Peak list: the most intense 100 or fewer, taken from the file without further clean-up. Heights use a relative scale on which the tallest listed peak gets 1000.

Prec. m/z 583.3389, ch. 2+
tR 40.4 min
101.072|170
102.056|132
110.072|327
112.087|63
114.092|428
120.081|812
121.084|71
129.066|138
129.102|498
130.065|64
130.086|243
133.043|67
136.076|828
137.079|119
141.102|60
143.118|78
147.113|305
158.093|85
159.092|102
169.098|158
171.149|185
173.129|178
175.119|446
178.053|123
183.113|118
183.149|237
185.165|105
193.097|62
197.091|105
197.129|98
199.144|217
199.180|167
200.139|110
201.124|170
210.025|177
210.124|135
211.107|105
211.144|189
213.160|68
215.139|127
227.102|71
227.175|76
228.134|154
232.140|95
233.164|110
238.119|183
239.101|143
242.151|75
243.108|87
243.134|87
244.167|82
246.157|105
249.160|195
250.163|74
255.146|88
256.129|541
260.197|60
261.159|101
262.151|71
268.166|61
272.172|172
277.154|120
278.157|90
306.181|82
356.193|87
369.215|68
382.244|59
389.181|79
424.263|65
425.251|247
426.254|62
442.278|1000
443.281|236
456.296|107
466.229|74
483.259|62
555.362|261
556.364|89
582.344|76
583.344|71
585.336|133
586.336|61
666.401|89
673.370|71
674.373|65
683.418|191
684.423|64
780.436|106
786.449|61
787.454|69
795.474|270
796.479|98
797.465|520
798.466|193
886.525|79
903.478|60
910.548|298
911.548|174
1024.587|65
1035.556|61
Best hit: (ac)-VNLNQIPLGR - very high, 99%
Mods: acetylation on the N-terminus
Mass error: +1.5 ppm
Bond coverage: 8 of 9
Species: Homo sapiens
Observed mass: 1164.663 Da
Residues the ladder does not order: P7-L8
Fragment matches: {"101.072": "Imm-Q", "112.087": "Imm-R-NH3", "114.092": "a1", "158.093": "y1-NH3", "175.119": "y1", "228.134": "a2", "232.140": "y2", "238.119": "b2-H2O", "239.101": "b2-NH3", "256.129": "b2", "268.166": "internal-PLG", "356.193": "internal-LNQ", "369.215": "b3", "425.251": "y4-NH3", "426.254": "y4-NH3 M+1", "442.278": "y4", "443.281": "y4 M+1", "466.229": "b4-NH3", "483.259": "b4", "555.362": "y5", "556.364": "y5 M+1", "666.401": "y6-NH3", "683.418": "y6", "684.423": "y6 M+1", "780.436": "y7-NH3", "797.465": "y7", "798.466": "y7 M+1", "910.548": "y8", "911.548": "y8 M+1", "1024.587": "y9"}

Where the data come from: Sample organism: Homo sapiens. The sample: material: ejaculated spermatozoa. Proteins were cut into peptides with trypsin. Tandem mass spectra were obtained by HCD.